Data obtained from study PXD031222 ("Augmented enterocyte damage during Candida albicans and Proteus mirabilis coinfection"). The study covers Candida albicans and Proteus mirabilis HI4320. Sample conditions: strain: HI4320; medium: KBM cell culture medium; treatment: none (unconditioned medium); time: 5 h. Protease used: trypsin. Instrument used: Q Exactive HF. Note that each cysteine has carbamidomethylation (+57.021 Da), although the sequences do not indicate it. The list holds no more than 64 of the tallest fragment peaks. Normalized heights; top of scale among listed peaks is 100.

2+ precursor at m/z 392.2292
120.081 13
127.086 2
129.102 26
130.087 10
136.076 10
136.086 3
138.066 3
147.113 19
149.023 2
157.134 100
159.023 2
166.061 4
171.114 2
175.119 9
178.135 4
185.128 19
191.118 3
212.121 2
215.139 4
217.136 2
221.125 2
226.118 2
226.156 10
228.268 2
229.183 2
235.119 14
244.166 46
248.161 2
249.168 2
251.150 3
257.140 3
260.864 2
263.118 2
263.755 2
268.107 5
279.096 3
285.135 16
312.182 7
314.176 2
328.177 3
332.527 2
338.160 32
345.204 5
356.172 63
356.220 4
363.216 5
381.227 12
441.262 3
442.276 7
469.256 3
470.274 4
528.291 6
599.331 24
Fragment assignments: 147.113: y1 +K, 244.166: y2 +P, 381.227: y3 +H, 528.291: y4 +F, 599.331: y5 +A, 185.128: b2 +AL, 129.102: y1-18, 130.087: y1-17, 226.156: y2-18, 363.216: y3-18, 157.134: a2, 235.119: int. HP, 257.140: int. FH-28, 285.135: int. FH, 356.172: int. AFH, 469.256: int. LAFH, 120.081: imm(F)
Hits:
1. ALAFHPK (firm)
Elemental formula: C38H58N10O8
Theoretical neutral mass: 782.4439 Da
Mass error: -0.1 ppm
Intensity explained: 72%
Bond coverage: 5 of 6
From protein: DNA polymerase III subunit gamma/tau (dnaX, B4EU77)
Residues: 356-362
Precursor neutral mass: 782.444 Da
Order not shown by the fragments: A1-L2